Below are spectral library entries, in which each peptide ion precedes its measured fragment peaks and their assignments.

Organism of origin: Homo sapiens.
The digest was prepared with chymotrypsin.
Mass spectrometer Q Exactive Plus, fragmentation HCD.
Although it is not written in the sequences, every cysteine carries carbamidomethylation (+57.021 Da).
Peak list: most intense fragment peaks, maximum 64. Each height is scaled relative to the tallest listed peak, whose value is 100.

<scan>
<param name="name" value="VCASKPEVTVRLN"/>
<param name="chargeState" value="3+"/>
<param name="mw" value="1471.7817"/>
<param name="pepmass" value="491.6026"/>
<productMz>129.102 927.525 120.081 279.134 166.086 687.364 216.134 117.103 910.500 602.362 136.076 319.107 477.311 607.348 210.025 110.072 182.081 260.107 654.844 464.267 441.771 232.075 678.851 701.433 143.118 204.080 528.314 243.080 232.111 133.043 198.124 165.054 501.316 830.476 227.103 485.600 427.773 293.114 246.182 173.129 585.335 571.829 406.252 226.119 201.123 598.836 240.134 185.128 545.979 102.055 719.866 719.409 646.340 178.054 281.114 567.645 244.129 185.165 269.162 326.173 589.345 404.145 458.576 104.053</productMz>
<relInt>100.0 66.2 43.7 36.3 27.9 26.3 23.5 22.6 16.2 14.6 13.0 13.0 13.0 12.8 11.4 10.2 10.1 9.7 9.7 9.7 9.4 9.4 9.3 8.8 7.3 7.2 7.1 6.9 6.7 6.1 5.9 5.8 5.3 5.3 5.1 5.1 5.0 4.8 4.6 4.3 4.0 3.9 3.7 3.7 3.6 3.6 3.6 3.5 3.4 3.4 3.3 3.3 3.2 3.2 3.2 3.2 3.1 3.1 3.0 3.0 2.9 2.9 2.9 2.8</relInt>
<assignment>"" "y8" "" "" "" "y12^2+" "" "" "y8-NH3" "y5" "" "int(CAS)" "" "y11^2+" "" "" "" "b2" "" "y8^2+" "" "" "y12-NH3^2+" "y6" "" "" "y9^2+" "" "a2" "C(cam) immonium" "" "" "y4" "y7" "" "parent-H2O^3+" "" "" "" "" "y5-NH3" "y10^2+" "" "" "" "y11-NH3^2+" "" "" "" "E immonium" "" "" "" "" "" "" "" "" "" "int(PEV)" "" "" "y12^3+" ""</assignment>
</scan>
Estimated probability: 99%

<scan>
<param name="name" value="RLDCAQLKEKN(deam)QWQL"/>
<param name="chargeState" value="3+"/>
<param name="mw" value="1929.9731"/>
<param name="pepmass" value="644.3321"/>
<productMz>159.092 129.102 744.346 857.429 242.150 836.417 130.065 743.378 563.622 548.616 243.134 616.285 385.219 621.835 600.632 679.348 558.286 101.071 638.656 545.248 315.143 734.869 670.346 734.372 170.060 557.790 557.948 213.160 230.077 594.959 827.907 829.435 985.524 298.116 134.993 132.102 260.160 827.410 263.142 308.646 633.317 542.941 785.427 589.287 120.081 188.071 412.188 210.025 580.284 205.097 798.894 203.103 343.161 1114.571 822.920 147.076 630.837 240.134 680.606 874.459 835.923 197.128 129.066 822.421</productMz>
<relInt>100.0 79.0 77.0 59.3 57.9 54.6 53.2 52.7 49.3 48.9 46.2 40.6 40.6 37.0 33.4 33.4 33.3 32.5 31.3 30.6 29.1 29.0 28.5 28.2 27.0 26.7 26.0 25.7 25.6 25.5 24.0 23.4 23.0 22.7 22.1 20.6 20.5 20.1 19.7 19.6 19.0 18.9 18.1 17.3 16.7 16.6 16.5 16.2 16.1 16.0 15.2 15.1 14.3 14.1 13.9 13.8 13.8 13.3 13.3 12.7 12.5 12.5 12.1 12.1</relInt>
<assignment>"W immonium" "" "b6" "b7" "y2-H2O" "b13^2+" "" "b12^2+" "" "" "y2-NH3" "b5" "b3" "b10^2+" "" "b11^2+" "" "Q immonium" "parent-NH3^3+" "b4" "int(QW)" "b12-NH3^2+" "b11-H2O^2+" "b12-H2O^2+" "" "b9^2+" "" "" "" "" "b13-NH3^2+" "a7" "b8" "" "" "y1" "y2" "b13-H2O^2+" "" "b5^2+" "" "" "" "" "" "" "" "" "" "" "" "" "" "b9" "" "" "" "" "" "" "" "" "" ""</assignment>
</scan>
Estimated probability: 90%